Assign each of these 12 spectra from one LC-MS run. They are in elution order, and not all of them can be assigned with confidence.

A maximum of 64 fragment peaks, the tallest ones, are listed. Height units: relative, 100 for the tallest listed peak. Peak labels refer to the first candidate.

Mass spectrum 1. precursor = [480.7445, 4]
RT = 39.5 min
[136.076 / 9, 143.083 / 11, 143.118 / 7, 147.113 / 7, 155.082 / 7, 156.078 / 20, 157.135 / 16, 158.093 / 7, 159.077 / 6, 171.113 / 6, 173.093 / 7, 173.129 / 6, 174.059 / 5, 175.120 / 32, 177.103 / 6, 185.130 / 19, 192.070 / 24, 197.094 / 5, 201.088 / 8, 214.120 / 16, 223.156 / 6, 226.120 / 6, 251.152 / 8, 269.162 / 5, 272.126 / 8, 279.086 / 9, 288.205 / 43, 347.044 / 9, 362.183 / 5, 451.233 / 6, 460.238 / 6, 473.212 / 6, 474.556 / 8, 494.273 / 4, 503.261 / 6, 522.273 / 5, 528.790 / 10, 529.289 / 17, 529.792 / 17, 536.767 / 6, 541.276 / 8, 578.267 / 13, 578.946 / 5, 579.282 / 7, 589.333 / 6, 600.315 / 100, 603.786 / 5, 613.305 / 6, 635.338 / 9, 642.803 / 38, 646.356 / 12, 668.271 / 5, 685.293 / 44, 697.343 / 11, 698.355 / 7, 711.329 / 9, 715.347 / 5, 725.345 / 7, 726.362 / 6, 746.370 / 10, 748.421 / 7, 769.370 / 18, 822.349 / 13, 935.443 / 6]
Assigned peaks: 175.12 y1 +R | 503.26 y5 | 600.32 y6 +P | 715.35 y7 +D | 536.77 y10 2+ +RNS | 642.80 y12 2+ +PD | 711.33 y13 2+ +H | 474.56 y13 3+ | 578.95 y16 3+ +AEL | 185.13 b2 +LA | 158.09 y1-NH3 | 157.14 a2 | 226.12 internal PGA | 272.13 internal AAE | 451.23 internal AELH | 473.21 internal DRNS | 685.29 internal PDRNSD | 579.28 y16 3+ iso1
Possible peptides:
1. LAAELHPDRNSDPGAAER at M+1 (highly likely)
Chemical formula: C79H127N27O29
Intensity explained: 43%

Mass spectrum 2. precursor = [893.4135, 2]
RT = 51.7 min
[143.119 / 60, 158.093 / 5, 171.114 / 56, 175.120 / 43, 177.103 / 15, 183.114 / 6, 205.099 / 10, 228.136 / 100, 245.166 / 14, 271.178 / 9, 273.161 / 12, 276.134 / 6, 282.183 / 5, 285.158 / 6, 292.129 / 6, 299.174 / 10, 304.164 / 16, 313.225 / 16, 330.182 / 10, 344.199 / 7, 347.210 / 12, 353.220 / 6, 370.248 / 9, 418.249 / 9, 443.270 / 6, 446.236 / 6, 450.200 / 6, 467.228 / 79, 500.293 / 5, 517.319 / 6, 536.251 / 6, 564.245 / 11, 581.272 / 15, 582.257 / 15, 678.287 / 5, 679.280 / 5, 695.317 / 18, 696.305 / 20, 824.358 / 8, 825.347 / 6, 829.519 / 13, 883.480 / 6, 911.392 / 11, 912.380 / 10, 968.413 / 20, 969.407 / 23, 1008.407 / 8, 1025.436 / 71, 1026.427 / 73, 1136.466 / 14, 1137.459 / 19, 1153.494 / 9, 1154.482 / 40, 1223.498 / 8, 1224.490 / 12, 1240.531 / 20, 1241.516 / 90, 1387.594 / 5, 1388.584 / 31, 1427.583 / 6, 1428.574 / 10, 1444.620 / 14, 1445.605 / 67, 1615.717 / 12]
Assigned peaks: 175.12 y1 +R | 304.16 y2 +E | 467.23 y3 +Y | 582.26 y4 +N[Deamidated] | 696.31 y5 +N | 825.35 y6 +E | 912.38 y7 +S | 969.41 y8 +G | 1026.43 y9 +G | 1154.48 y10 +Q | 1241.52 y11 +S | 1388.58 y12 +F | 1445.61 y13 +G | 1615.72 y15 +GL | 171.11 b2 +AV | 228.14 b3 +G | 158.09 y1-NH3 | 450.20 y3-NH3 | 564.25 y4-H2O | 678.29 y5-H2O | 679.28 y5-NH3 | 1008.41 y9-H2O | 1136.47 y10-H2O | 1137.46 y10-NH3 | 1223.50 y11-H2O | 1224.49 y11-NH3 | 1427.58 y13-H2O | 1428.57 y13-NH3 | 143.12 a2 | 177.10 internal GF-CO | 205.10 internal GF
Possible peptides:
1. AVGLGFSQGGSENN[Deamidated]YER (about even)
2. AVGLGFSQGGSEN[Deamidated]NYER (less likely)
3. AVGLGFSQ[Deamidated]GGSENNYER (less likely)
The peaks do not settle the modification site.

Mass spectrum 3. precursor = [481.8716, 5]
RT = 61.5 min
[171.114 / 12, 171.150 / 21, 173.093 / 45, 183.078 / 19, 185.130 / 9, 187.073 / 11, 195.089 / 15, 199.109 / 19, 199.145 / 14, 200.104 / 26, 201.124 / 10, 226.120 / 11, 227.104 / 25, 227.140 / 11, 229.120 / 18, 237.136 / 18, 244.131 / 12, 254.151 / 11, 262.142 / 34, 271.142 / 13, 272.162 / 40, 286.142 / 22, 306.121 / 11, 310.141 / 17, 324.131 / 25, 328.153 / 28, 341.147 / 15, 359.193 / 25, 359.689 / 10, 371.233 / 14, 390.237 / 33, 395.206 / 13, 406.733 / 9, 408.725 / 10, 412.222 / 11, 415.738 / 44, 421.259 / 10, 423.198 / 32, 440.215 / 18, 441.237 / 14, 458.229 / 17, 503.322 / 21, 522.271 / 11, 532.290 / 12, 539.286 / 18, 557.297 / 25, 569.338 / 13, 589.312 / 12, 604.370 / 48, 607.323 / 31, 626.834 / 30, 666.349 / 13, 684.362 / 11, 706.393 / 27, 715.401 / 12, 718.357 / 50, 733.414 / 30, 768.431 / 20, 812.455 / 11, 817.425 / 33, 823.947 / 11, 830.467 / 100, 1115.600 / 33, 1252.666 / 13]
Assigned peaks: 262.14 y2 +DK | 390.24 y3 +K | 503.32 y4 +L | 604.37 y5 +T | 733.41 y6 +E | 830.47 y7 +P | 415.74 y7 2+ | 1115.60 y10 +GEV | 1252.67 y11 +H | 626.83 y11 2+ | 768.43 y14 2+ +AIV | 173.09 b2 +TA | 272.16 b3 +V | 371.23 b4 +V | 557.30 b6 +EG | 244.13 y2-H2O | 715.40 y6-H2O | 812.46 y7-H2O | 406.73 y7-H2O 2+ | 823.95 y15-NH3 2+ | 254.15 b3-H2O | 539.29 b6-H2O | 171.11 internal AV | 171.15 internal VV-CO | 185.13 internal LA | 187.07 internal EG | 195.09 internal HG | 199.11 internal PE-CO | 199.15 internal VV | 200.10 internal AQ | 201.12 internal VE-CO | 227.10 internal PE | 229.12 internal VE | 237.14 internal VH | 271.14 internal AQA | 286.14 internal VEG | 306.12 internal HGE-H2O | 310.14 internal PET-H2O | 324.13 internal HGE | 328.15 internal PET | 421.26 internal AIVH | 423.20 internal VHGE | 441.24 internal PETL | 569.34 internal PETLK | 684.36 internal PETLKD
Possible peptides:
1. TAVVEGLAQAIVHGEVPETLKDK at M+1 (almost certain)
Chemical formula: C106H178N28O35
Intensity explained: 74%

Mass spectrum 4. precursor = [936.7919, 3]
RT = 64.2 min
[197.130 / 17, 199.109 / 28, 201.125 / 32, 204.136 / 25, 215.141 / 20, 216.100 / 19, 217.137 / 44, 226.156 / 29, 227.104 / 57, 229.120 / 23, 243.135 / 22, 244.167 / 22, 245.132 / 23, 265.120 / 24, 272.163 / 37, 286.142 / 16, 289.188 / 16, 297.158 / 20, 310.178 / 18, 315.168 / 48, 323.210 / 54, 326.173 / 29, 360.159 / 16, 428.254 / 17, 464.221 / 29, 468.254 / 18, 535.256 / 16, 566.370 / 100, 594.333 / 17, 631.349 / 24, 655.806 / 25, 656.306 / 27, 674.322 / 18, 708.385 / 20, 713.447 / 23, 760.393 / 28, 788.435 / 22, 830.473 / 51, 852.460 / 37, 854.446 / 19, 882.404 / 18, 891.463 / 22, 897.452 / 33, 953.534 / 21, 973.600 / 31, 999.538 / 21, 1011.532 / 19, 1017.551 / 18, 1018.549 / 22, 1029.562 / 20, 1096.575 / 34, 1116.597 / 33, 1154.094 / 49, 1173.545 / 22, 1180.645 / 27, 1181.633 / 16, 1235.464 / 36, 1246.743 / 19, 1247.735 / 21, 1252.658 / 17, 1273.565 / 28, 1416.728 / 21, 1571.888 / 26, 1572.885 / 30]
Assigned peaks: 204.14 y2 +GK | 464.22 y4 +ME | 535.26 y5 +A | 891.46 y9 | 1011.53 y19 2+ | 1154.09 y22 2+ +PST | 315.17 y3-H2O | 1096.58 y21-H2O 2+ | 216.10 a3
Possible peptides:
1. GGESGNPSTSLVLDQFGRN[Deamidated]LTAAAMEGK (about even)
2. GGESGNPSTSLVLDQ[Deamidated]FGRNLTAAAMEGK (less likely)
The peaks do not settle the modification site.

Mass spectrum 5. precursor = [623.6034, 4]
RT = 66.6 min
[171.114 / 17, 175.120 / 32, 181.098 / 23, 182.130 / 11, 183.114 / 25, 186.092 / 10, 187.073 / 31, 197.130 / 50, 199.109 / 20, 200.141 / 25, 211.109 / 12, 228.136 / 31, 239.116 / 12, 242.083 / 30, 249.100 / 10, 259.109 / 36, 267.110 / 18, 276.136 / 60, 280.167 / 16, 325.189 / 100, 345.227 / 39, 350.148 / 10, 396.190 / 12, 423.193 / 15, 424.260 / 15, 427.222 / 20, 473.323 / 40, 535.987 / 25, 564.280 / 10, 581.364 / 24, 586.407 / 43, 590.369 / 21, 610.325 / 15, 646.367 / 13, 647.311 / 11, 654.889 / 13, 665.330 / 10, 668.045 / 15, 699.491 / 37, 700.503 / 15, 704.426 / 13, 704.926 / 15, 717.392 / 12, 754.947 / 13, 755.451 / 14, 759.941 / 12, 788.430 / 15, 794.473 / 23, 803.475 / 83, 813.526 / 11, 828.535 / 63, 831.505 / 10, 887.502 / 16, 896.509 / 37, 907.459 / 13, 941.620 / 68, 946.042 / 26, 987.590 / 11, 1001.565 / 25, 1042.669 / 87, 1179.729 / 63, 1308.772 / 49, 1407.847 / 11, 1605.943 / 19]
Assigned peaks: 175.12 y1 +R | 345.23 y3 +GL | 473.32 y4 +K | 586.41 y5 +L | 699.49 y6 +I | 828.54 y7 +E | 941.62 y8 +I | 1042.67 y9 +T | 1179.73 y10 +H | 590.37 y10 2+ | 1308.77 y11 +E | 654.89 y11 2+ | 1407.85 y12 +V | 704.43 y12 2+ | 754.95 y13 2+ +T | 1605.94 y14 +P | 803.48 y14 2+ | 535.99 y14 3+ | 896.51 y16 2+ +GE | 946.04 y17 2+ +V | 276.14 b2 +FQ | 581.36 y10-H2O 2+ | 794.47 y14-H2O 2+ | 887.50 y16-H2O 2+ | 1001.57 y18-NH3 2+ | 259.11 b2-NH3 | 171.11 internal GL | 181.10 internal PT-H2O | 187.07 internal GE | 197.13 internal PV | 199.11 internal PT | 200.14 internal VQ-CO | 228.14 internal VQ | 239.12 internal HT | 249.10 internal EH-H2O | 267.11 internal EH | 325.19 internal QPV | 424.26 internal PVQV | 427.22 internal EPTV | 564.28 internal PTVEH | 610.33 internal PVQVGE | 665.33 internal PTVEHT | 704.93 y12 2+ iso1 | 755.45 y13 2+ iso1
Possible peptides:
1. FQPVQVGEPTVEHTIEILKGLR at M+1 (almost certain)
Chemical formula: C113H184N30O33
Intensity explained: 83%

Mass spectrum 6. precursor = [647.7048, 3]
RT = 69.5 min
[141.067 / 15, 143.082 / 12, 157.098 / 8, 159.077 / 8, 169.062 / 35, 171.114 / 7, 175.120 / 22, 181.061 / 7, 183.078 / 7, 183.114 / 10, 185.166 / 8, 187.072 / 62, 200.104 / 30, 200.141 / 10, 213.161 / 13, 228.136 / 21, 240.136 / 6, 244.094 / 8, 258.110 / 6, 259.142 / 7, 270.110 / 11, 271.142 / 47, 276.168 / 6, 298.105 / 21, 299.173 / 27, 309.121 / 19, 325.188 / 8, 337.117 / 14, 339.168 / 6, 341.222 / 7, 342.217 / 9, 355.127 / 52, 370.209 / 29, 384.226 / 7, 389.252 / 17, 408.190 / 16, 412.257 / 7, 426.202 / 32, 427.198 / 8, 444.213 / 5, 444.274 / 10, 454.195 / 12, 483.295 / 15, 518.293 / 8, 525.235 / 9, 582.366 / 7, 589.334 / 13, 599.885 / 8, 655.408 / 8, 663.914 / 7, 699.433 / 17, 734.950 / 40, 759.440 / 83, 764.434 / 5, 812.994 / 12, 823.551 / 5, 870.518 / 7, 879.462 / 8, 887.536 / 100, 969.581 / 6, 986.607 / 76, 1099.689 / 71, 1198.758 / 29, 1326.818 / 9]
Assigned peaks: 175.12 y1 +R | 276.17 y2 +T | 389.25 y3 +L | 518.29 y4 +E | 589.33 y5 +A | 759.44 y7 +LG | 887.54 y8 +K | 444.27 y8 2+ | 986.61 y9 +V | 1099.69 y10 +L | 1198.76 y11 +V | 599.89 y11 2+ | 1326.82 y12 +Q | 663.91 y12 2+ | 699.43 y13 2+ +A | 734.95 y14 2+ +A | 812.99 y16 2+ +GV | 187.07 b2 +EG | 259.14 y2-NH3 | 870.52 y8-NH3 | 969.58 y9-NH3 | 169.06 b2-H2O | 298.11 b3-H2O | 355.13 b4-H2O | 454.20 b5-H2O | 525.24 b6-H2O | 159.08 a2 | 143.08 internal AA | 157.10 internal GV | 171.11 internal VA | 185.17 internal VL-CO | 200.10 internal AQ | 200.14 internal QV-CO | 213.16 internal VL | 228.14 internal QV | 244.09 internal GEG | 258.11 internal GAE | 271.14 internal AAQ | 299.17 internal AQV | 341.22 internal QVL | 370.21 internal VAAQ | 412.26 internal AQVL
Possible peptides:
1. EGEGVAAQVLVKLGAELTR at M+1 (almost certain)
Chemical formula: C84H146N24O28
Intensity explained: 81%

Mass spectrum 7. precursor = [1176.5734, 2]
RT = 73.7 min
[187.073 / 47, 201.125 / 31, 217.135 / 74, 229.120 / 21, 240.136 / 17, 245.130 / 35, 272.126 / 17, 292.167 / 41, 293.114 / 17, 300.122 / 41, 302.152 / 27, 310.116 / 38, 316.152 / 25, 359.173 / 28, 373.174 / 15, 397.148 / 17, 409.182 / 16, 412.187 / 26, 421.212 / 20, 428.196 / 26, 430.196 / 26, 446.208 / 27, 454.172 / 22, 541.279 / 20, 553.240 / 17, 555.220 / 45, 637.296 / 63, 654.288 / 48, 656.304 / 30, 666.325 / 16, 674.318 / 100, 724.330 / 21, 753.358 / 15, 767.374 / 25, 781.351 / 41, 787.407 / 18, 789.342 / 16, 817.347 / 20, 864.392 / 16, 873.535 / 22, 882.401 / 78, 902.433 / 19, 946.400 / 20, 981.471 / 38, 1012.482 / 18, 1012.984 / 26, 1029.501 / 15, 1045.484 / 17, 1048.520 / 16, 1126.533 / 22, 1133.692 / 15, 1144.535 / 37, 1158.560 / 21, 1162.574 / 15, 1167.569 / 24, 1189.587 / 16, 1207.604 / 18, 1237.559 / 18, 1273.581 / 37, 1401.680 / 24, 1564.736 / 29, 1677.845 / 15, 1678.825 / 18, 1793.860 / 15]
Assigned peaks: no assignments
Possible peptides: no confident match

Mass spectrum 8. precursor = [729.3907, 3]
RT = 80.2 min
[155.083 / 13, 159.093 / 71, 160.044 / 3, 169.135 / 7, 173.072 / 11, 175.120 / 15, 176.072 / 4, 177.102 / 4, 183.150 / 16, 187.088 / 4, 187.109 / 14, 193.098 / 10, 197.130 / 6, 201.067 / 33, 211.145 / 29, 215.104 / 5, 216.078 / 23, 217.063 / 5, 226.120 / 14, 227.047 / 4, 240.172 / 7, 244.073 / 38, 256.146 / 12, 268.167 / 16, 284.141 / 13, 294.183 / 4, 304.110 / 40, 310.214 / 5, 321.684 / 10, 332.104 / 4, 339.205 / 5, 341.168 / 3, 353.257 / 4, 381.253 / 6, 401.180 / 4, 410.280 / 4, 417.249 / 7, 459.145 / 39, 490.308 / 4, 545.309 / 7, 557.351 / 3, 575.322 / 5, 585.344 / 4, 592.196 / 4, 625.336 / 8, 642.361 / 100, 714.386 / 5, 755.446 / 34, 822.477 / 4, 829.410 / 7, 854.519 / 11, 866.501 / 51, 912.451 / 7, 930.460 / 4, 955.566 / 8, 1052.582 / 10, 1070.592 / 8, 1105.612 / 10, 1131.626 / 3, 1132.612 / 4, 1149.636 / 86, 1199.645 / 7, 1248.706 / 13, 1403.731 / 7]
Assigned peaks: 175.12 y1 +R | 417.25 y3 +LE | 545.31 y4 +Q | 642.36 y5 +P | 321.68 y5 2+ | 755.45 y6 +I | 854.52 y7 +V | 955.57 y8 +T | 1070.59 y9 +D | 1199.65 y10 +E | 1403.73 y12 +GF | 215.10 b2 +DV | 625.34 y5-NH3 | 1052.58 y9-H2O | 187.11 a2 | 268.17 internal PGI | 310.21 internal VIP | 339.21 internal IPQ | 381.25 internal PGIL | 585.34 internal PGILGF | 159.09 W immonium
Possible peptides:
1. DVWPGILGFEDTVIPQLER at M+2 (almost certain)
Chemical formula: C101H154N24O30
Intensity explained: 39%

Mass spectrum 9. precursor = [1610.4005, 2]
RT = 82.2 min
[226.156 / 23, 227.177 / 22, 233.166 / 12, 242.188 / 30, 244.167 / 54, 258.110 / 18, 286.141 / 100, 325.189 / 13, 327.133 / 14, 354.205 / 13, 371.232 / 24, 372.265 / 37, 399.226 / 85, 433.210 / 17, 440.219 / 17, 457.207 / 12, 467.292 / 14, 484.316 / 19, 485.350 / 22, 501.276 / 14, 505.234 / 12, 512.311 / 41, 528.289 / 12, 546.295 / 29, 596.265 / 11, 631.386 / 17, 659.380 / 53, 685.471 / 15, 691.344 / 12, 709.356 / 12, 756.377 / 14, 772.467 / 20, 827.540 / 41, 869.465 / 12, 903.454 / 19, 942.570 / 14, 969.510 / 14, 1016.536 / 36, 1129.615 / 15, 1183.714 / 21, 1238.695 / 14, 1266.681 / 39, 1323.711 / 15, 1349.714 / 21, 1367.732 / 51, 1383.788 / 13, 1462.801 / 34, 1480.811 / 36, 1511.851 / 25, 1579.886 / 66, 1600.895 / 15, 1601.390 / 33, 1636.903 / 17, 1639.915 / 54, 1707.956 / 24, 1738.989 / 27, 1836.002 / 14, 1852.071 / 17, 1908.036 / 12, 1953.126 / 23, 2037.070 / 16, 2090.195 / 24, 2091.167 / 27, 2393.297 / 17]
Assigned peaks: 244.17 y2 +PK | 372.27 y3 +K | 485.35 y4 +L | 685.47 y6 +SI | 827.54 y8 +AA | 942.57 y9 +D | 1183.71 y12 +GAI | 1383.79 y14 +AE | 1511.85 y16 +GA | 1639.92 y18 +GA | 1738.99 y19 +V | 1852.07 y20 +L | 1953.13 y21 +T | 2090.20 y22 +H | 286.14 b3 +GDI | 399.23 b4 +I | 512.31 b5 +L | 659.38 b6 +F | 772.47 b7 +I | 1016.54 b9 +DE | 1129.62 b10 +L | 1266.68 b11 +H | 1367.73 b12 +T | 1480.81 b13 +L | 1579.89 b14 +V | 1636.90 b15 +G | 1707.96 b16 +A | 1836.00 b18 +GA | 226.16 y2-H2O | 1349.71 b12-H2O | 1462.80 b13-H2O | 371.23 a4 | 484.32 a5 | 631.39 a6 | 1238.70 a11 | 1600.90 parent-H2O 2+ | 1601.39 parent-NH3 2+ | 227.18 internal II | 242.19 internal LK | 258.11 internal AEG | 505.23 internal FIDE
Possible peptides:
1. GDIILFIDELHTLVGAGAAEGAIDAASILKPK at M+1 (almost certain)
Chemical formula: C146H240N36O45
Intensity explained: 78%

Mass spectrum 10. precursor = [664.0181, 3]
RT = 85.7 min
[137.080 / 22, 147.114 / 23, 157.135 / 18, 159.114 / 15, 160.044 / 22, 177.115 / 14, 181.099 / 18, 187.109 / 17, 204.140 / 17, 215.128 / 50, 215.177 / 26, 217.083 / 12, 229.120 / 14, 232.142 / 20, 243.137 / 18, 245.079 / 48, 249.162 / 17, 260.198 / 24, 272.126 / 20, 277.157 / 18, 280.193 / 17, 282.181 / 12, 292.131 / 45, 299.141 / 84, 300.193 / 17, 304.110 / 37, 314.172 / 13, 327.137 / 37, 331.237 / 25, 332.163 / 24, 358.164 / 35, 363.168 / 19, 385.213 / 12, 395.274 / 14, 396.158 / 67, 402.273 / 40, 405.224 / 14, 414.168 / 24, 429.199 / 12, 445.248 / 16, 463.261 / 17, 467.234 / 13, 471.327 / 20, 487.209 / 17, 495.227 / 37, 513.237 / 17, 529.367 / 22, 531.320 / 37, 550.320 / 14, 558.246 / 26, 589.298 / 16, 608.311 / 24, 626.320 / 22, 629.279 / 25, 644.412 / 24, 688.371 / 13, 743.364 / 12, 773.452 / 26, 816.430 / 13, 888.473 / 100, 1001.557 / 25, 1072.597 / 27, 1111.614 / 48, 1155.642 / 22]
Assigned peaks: 147.11 y1 +K | 260.20 y2 +L | 331.24 y3 +A | 402.27 y4 +A | 531.32 y5 +E | 773.45 y7 +EI | 888.47 y8 +D | 1001.56 y9 +I | 1072.60 y10 +A | 327.14 b2 +YY | 414.17 b3 +S | 513.24 b4 +V | 626.32 b5 +I | 396.16 b3-H2O | 495.23 b4-H2O | 608.31 b5-H2O | 299.14 a2 | 272.13 internal EAA | 282.18 internal SVI-H2O | 300.19 internal SVI | 314.17 internal IEA | 358.16 internal IDE | 363.17 internal YQA | 385.21 internal IEAA | 429.20 internal AIDE | 463.26 internal YSVI | 487.21 internal DEIE
Possible peptides:
1. YYSVIYQAIDEIEAALK at M+1 (almost certain)
Chemical formula: C93H141N19O29
Intensity explained: 50%

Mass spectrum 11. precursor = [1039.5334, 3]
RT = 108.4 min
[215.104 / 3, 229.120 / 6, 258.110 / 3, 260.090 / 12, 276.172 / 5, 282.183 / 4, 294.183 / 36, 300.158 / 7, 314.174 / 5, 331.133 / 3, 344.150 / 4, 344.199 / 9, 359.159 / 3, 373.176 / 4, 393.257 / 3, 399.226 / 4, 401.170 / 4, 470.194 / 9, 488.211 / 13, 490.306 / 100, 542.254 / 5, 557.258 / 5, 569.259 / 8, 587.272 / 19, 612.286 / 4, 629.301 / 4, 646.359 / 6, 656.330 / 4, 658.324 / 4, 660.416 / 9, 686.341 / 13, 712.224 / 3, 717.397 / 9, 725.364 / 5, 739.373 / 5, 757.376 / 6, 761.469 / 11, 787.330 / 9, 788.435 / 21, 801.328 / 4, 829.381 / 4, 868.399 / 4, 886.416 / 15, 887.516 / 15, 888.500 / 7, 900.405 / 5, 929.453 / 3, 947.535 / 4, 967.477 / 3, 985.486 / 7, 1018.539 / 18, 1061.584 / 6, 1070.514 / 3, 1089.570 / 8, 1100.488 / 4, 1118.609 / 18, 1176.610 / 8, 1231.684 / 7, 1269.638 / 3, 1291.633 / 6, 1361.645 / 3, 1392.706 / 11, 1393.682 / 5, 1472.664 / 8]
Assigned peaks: 294.18 y2 +FK | 393.26 y3 +V | 490.31 y4 +P | 660.42 y6 +GI | 761.47 y7 +T | 947.54 y8 +W | 1061.58 y9 +N | 1118.61 y10 +G | 1231.68 y11 +L | 260.09 b3 +SGD | 373.18 b4 +L | 488.21 b5 +D | 587.27 b6 +V | 686.34 b7 +V | 757.38 b8 +A | 886.42 b9 +E | 985.49 b10 +V | 1472.66 b14 | 276.17 y2-H2O | 470.19 b5-H2O | 569.26 b6-H2O | 739.37 b8-H2O | 868.40 b9-H2O | 967.48 b10-H2O | 215.10 internal DV | 229.12 internal DL | 258.11 internal EQ | 300.16 internal VAE | 314.17 internal DVV | 344.15 internal DLD | 344.20 internal PVF | 399.23 internal VVAE | 401.17 internal GDLD
Possible peptides:
1. SGDLDVVAEVDDEQIAEVLGNWTGIPVFK at M+1 (almost certain)
Chemical formula: C139H215N33O48
Intensity explained: 65%

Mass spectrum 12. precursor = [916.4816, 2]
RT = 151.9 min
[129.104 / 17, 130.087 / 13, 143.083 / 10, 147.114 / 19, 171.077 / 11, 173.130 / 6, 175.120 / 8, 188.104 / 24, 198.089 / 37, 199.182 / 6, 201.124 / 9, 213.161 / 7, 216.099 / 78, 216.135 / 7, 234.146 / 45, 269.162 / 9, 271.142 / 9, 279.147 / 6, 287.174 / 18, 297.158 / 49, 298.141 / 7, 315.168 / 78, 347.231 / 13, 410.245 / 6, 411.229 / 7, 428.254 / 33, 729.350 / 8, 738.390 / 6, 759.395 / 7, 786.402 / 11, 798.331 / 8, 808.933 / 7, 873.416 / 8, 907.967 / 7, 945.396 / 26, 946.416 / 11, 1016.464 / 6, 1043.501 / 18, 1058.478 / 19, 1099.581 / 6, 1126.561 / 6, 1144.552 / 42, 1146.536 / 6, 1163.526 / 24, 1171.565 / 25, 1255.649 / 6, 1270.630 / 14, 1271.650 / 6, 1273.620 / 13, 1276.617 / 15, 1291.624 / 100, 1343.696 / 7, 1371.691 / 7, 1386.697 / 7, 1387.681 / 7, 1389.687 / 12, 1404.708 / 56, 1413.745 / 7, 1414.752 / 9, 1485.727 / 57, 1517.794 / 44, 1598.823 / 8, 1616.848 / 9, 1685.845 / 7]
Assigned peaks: 147.11 y1 +K | 234.15 y2 +S | 347.23 y3 +I | 729.35 y7 | 1043.50 y10 +SNL | 1144.55 y11 +T | 1291.62 y12 +F | 1404.71 y13 +I | 1517.79 y14 +L | 759.40 y14 2+ | 1616.85 y15 +V | 808.93 y15 2+ | 216.10 b2 +NT | 315.17 b3 +V | 428.25 b4 +L | 1485.73 b14 | 1598.82 b15 +I | 1685.85 b16 +S | 129.10 y1-H2O | 130.09 y1-NH3 | 216.14 y2-H2O | 1273.62 y12-H2O | 1386.70 y13-H2O | 1387.68 y13-NH3 | 198.09 b2-H2O | 297.16 b3-H2O | 298.14 b3-NH3 | 410.25 b4-H2O | 411.23 b4-NH3 | 188.10 a2 | 287.17 a3 | 907.97 parent-NH3 2+ | 173.13 internal TV-CO | 201.12 internal TV | 213.16 internal VL
Possible peptides:
1. NTVLIFTSNLGTSDISK with a sodium ion in place of a proton (+21.982 Da); the site is not settled (highly likely)

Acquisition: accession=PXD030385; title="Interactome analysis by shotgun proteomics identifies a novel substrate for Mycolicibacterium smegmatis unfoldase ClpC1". The material is from Mycolicibacterium smegmatis MC2 155. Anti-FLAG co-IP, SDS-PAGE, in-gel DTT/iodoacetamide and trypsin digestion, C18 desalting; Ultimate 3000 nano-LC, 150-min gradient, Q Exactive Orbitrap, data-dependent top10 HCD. Sample details: strain: MC2155; treatment: anti-FLAG co-immunoprecipitation. enzyme=trypsin. The experiment used Q Exactive as its mass spectrometer.